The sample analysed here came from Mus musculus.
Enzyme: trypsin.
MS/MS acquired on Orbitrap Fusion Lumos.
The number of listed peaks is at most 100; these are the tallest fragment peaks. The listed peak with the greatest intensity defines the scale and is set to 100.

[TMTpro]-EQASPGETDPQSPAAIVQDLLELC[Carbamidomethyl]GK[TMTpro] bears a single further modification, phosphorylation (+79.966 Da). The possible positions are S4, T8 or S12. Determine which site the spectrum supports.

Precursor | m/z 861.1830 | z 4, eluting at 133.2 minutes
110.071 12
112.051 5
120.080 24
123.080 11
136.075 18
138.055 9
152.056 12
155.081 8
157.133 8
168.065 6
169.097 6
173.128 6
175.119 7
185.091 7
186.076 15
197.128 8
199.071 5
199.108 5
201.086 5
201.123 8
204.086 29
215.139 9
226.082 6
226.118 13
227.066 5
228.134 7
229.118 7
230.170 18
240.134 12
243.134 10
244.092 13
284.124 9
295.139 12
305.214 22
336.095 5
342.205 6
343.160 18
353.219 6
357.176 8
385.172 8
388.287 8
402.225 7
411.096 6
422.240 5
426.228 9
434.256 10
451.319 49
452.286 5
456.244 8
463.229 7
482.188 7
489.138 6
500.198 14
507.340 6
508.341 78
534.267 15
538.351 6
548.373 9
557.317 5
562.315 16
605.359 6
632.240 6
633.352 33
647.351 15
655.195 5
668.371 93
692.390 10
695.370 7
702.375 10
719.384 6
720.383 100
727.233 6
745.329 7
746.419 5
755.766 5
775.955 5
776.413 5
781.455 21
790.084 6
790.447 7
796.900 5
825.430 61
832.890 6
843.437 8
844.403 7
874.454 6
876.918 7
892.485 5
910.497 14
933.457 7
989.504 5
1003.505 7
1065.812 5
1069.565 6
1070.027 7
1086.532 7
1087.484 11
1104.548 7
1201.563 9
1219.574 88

The site turns out to be S12: [TMTpro]-EQASPGETDPQS[Phospho]PAAIVQDLLELC[Carbamidomethyl]GK[TMTpro]. For b8 at 1104.548 and b9 at 1219.574, S12 gives a match and placement on T8 gives none. The evidence from b4 at 720.383, b7 at 1003.505 and b9 at 1219.574 fits S12 and not S4.

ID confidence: 0.99
What each peak is: 155.081 -> internal-PG, 169.097 -> internal-PA, 185.091 -> internal-SP, 201.123 -> internal-DL-CO, 215.139 -> internal-LE-CO, 226.118 -> internal-PQ, 228.134 -> internal-VQ, 229.118 -> internal-DL, 240.134 -> internal-PAA, 243.134 -> internal-LE, 244.092 -> internal-QD, 284.124 -> internal-PGE, 305.214 -> whole tag, 336.095 -> internal-S[Phospho]PA, 342.205 -> internal-DLL, 343.160 -> internal-VQD, 353.219 -> internal-PAAI, 357.176 -> internal-QDL, 385.172 -> internal-PGET, 434.256 -> b1, 451.319 -> y1, 452.286 -> internal-PAAIV, 456.244 -> internal-IVQD, 500.198 -> internal-PGETD, 508.341 -> y2, 562.315 -> b2, 605.359 -> a3, 632.240 -> internal-PQS[Phospho]PAA, 633.352 -> b3, 668.371 -> y3, 692.390 -> a4, 702.375 -> b4-H2O, 720.383 -> b4, 781.455 -> y4, 874.454 -> b6, 892.485 -> y5-H2O, 910.497 -> y5, 1003.505 -> b7, 1086.532 -> b8-H2O, 1104.548 -> b8, 1201.563 -> b9-H2O, 1219.574 -> b9